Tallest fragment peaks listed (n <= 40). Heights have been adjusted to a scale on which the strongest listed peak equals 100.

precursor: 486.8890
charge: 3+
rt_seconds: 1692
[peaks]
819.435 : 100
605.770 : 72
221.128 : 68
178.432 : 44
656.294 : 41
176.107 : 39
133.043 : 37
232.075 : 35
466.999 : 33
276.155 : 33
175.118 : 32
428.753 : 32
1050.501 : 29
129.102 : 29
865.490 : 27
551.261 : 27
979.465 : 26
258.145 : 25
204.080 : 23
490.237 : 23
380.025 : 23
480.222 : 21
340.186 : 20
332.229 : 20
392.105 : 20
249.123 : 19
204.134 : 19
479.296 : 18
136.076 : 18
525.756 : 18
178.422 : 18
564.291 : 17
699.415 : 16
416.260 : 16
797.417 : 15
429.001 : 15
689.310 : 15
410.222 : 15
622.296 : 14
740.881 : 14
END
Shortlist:
* FTC[Carbamidomethyl]AC[Carbamidomethyl]PDQFKGK, probability 0.99
Modifications: carbamidomethylation on C3 and carbamidomethylation on C5
Elemental formula: C63H95N17O19S2
Monoisotopic mass: 1457.6432 Da
Matched intensity: 54%
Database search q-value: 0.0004
Protein: Factor VII-activating protease (HABP2, Q14520)
Protein's organism: Homo sapiens
Measured neutral mass: 1457.645 Da
Annotation: 204.134 -> y2, 332.229 -> y3, 479.296 -> y4, 819.435 -> y7, 410.222 -> y7^2, 979.465 -> y8, 490.237 -> y8^2, 1050.501 -> y9, 525.756 -> y9^2, 605.770 -> y10^2, 656.294 -> y11^2, 249.123 -> b2, 129.102 -> y1-H2O, 221.128 -> a2, 204.080 -> int C[Carbamidomethyl]A-CO, 232.075 -> int C[Carbamidomethyl]A, 392.105 -> int C[Carbamidomethyl]AC[Carbamidomethyl], 133.043 -> C(cam) immonium
Likely co-fragmented peptide: TKNSEEFAAAM[Oxidation]SR [z=3] - 175.118 -> y1, 480.222 -> y4, 551.261 -> y5, 622.296 -> y6, 689.310 -> b6

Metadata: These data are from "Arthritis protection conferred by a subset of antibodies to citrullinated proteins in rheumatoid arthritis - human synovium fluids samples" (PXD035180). The sample under study is from Homo sapiens. Sample details: material: synovial fluid, immunoprecipitated; clinical group: rheumatoid arthritis. Cleaved with trypsin. MS2 spectra: HCD, acquired on Orbitrap Fusion Lumos.